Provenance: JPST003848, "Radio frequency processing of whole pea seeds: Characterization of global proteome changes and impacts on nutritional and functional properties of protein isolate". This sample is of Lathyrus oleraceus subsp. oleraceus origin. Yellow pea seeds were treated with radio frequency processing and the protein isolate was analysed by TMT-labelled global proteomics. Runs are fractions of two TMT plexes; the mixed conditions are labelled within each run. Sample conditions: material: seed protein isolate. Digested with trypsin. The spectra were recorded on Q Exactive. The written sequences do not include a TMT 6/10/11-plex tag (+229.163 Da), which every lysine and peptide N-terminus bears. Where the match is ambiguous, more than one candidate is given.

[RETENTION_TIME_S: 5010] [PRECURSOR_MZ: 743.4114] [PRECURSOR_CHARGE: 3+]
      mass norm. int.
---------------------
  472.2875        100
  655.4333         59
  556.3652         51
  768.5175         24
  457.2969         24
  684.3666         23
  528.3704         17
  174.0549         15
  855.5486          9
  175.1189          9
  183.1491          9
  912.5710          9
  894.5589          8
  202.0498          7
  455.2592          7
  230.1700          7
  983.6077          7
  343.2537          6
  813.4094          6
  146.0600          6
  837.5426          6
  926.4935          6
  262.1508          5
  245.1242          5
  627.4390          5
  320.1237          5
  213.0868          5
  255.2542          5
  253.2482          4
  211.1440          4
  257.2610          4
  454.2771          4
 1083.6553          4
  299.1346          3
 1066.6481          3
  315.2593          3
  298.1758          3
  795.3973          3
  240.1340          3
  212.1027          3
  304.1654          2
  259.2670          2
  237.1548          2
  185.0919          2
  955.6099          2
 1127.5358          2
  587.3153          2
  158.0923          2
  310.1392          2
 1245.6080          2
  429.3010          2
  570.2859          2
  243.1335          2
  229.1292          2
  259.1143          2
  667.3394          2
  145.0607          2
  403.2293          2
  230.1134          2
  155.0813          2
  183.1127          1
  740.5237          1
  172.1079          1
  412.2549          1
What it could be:
* LNVVLSGATW(diox)LEPDPISR (confidence 90%)
Modifications: dioxidation on W10; Mass error: +3.2 ppm; Explained intensity: 87%; Cleavages seen: 15 of 17; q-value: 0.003; Taxon: Pisum sativum; Residues whose order the peaks leave open: T9-W10, P15-I16
Ion assignments: 472.2875: y4 | 655.4333: b4 | 556.3652: b3 | 768.5175: b5 | 457.2969: b2 | 684.3666: y6 | 528.3704: a3 | 855.5486: b6 | 175.1189: y1 | 183.1491: internal PI-CO | 912.5710: b7 | 894.5589: b7-H2O | 455.2592: y4-NH3 | 230.1700: intact tag | 983.6077: b8 | 343.2537: b1 | 813.4094: y7 | 837.5426: b6-H2O | 926.4935: y8 | 262.1508: y2 | 245.1242: y2-NH3 | 627.4390: a4 | 320.1237: internal TW(diox) | 213.0868: internal PD | 211.1440: internal PI | 454.2771: y4-H2O | 1066.6481: b9-H2O | 315.2593: a1 | 298.1758: internal PIS | 795.3973: y7-H2O | 212.1027: internal GAT-H2O | 185.0919: internal PD-CO | 955.6099: a8 | 1127.5358: y9-NH3 | 587.3153: y5 | 158.0923: y1-NH3 | 310.1392: internal PDP | 1245.6080: y10 | 429.3010: a2 | 570.2859: y5-NH3 | 243.1335: internal LE | 667.3394: y6-NH3 | 145.0607: internal SG | 230.1134: internal GAT | 740.5237: a5